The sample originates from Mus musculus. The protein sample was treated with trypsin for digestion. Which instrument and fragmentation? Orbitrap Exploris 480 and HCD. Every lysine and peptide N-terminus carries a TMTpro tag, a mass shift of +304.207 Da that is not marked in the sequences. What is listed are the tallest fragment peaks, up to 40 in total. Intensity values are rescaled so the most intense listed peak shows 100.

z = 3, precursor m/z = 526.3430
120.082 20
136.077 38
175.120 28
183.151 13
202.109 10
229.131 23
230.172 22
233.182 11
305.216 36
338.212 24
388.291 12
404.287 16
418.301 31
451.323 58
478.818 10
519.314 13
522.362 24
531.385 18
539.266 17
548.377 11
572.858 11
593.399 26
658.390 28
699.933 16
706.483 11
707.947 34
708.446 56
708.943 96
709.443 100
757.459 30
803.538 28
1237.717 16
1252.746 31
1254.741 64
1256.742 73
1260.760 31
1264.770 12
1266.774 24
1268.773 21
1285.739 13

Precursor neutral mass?
A neutral mass of 1576.007 Da follows from (m/z − 1.00728) × 3.

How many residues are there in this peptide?
A total of 9 residues.

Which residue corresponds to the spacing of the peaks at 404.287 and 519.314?
gap=115.027; residue=aspartate (D); residue mass=115.027

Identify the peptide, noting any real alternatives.
VDRVPLAAK [firm]

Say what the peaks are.
451.323 = y1; 305.216 = cleaved tag; 757.459 = b4-17; 803.538 = y5; 658.390 = b3-17; 593.399 = y3; 338.212 = b3^2; 522.362 = y2; 404.287 = b1; 519.314 = b2; 706.483 = y4

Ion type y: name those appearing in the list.
y1, y2, y3, y4 and y5.

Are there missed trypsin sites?
Total missed: 1 (after R3).

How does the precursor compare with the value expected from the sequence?
theoretical_mz=526.3392; error=+7.2 ppm.